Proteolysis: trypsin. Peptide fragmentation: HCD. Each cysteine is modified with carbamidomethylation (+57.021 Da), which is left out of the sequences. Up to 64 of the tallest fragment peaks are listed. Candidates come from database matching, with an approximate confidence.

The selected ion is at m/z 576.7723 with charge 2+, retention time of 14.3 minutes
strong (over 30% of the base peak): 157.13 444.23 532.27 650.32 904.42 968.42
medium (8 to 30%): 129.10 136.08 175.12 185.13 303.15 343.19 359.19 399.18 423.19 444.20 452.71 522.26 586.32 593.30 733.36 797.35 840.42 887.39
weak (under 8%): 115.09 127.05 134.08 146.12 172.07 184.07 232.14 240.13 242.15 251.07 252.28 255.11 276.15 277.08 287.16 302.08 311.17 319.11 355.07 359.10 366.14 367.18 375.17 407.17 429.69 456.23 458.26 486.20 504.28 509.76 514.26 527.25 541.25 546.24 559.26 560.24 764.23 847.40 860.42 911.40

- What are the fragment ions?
  y(2)+ 276.15, y(3)+ 423.19, y(4)+ 522.26, y(5)+ 593.30, y(6)+ 650.32, y(7)+ 797.35, y(7)++ 399.18, y(8)+ 911.40, y(9)+ 968.42, y(10)++ 541.25, b(2)+ 185.13, b(3)+ 242.15, y(1)-H2O+ 129.10, y(3)-CH4SO+ 359.19, y(4)-CH4SO+ 458.26, y(6)-CH4SO+ 586.32, y(7)-CH4SO+ 733.36, y(7)-CH4SO++ 367.18, y(8)-CH4SO+ 847.40, y(9)-CH4SO+ 904.42, b(5)-NH3+ 486.20, a(2)+ 157.13, int. GNM[+15.9949] 319.11, int. M[+15.9949]GAV 375.17

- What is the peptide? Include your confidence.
  AIGNM[+15.9949]GAVM[+15.9949]EK
Confidence: high

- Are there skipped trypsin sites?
  Missed sites: 0.